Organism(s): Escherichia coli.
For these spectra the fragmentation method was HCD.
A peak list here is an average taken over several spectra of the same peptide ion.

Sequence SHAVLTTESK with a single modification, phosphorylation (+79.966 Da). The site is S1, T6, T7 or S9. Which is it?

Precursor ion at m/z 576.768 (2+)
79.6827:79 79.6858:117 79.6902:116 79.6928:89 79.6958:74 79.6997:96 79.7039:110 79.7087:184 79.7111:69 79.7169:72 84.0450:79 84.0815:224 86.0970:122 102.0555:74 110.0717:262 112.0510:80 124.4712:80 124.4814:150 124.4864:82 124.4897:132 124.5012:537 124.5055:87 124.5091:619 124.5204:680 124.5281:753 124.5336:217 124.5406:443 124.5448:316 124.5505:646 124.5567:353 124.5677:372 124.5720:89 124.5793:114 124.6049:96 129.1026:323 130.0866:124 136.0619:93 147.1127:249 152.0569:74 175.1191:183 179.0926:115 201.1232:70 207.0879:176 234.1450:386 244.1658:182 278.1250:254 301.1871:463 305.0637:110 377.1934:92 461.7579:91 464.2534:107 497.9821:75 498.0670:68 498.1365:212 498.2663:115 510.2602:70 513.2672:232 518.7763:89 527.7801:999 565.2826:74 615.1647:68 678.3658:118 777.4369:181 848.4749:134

The site is S1: S(+79.97)HAVLTTESK. There is a fit between y6 at 678.3658, y7 at 777.4369 and y8 at 848.4749 and S1, and none between y6 at 678.3658, y7 at 777.4369 and y8 at 848.4749 and T6. Agreement with y6 at 678.3658, y7 at 777.4369 and y8 at 848.4749 is found for S1 but not for T7. Ion(s) y2 at 234.1450, y7 at 777.4369 and y8 at 848.4749: match for S1, no match for S9.

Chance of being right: 99%
Peak labels:
Imm-E-18 84.0450
Imm-K-17 84.0815
Imm-L/I 86.0970
Imm-E 102.0555
Imm-H 110.0717
y1-18 129.1026
y1-17 130.0866
y1 147.1127
b2-98 207.0879
y2 234.1450
b3-98 278.1250
b2 305.0637
b4-98 377.1934
prec-98^2+ 527.7801
y5 565.2826
y6 678.3658
y7 777.4369
y8 848.4749